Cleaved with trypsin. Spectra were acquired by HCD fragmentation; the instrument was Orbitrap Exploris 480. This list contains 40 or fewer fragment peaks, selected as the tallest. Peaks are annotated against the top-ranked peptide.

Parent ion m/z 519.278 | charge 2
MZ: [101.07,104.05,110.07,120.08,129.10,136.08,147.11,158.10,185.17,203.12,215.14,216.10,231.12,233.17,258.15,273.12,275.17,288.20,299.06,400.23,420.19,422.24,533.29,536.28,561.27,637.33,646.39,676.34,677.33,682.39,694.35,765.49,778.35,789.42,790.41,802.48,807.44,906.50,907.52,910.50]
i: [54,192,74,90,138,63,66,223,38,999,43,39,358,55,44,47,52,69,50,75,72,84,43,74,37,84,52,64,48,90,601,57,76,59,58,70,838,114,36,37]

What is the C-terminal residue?
The residue is lysine (K).

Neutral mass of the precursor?
The neutral mass is 1036.541 Da, from (m/z − 1.00728) × 2.

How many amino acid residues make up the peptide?
A total of 9 residues.

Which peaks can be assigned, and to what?
y1 +K at 147.11, y2 +Q at 275.17, y3 +F at 422.24, y4 +N at 536.28, y5 +T at 637.33, y6 +G at 694.35, y7 +I at 807.44, y8 +V at 906.50, b2 +MV at 231.12, y1-H2O at 129.10, y2-NH3 at 258.15, y6-H2O at 676.34, y7-H2O at 789.42, y7-NH3 at 790.41, a2 at 203.12, internal TN at 216.10, internal GTN at 273.12, imm. Q at 101.07, imm. M at 104.05, imm. F at 120.08

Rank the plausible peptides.
1) MVIGTNFQK - 99%

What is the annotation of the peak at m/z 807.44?
The signal at m/z 807.44 corresponds to y7, namely the last 7 residues (IGTNFQK), charge 1+.

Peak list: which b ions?
b2.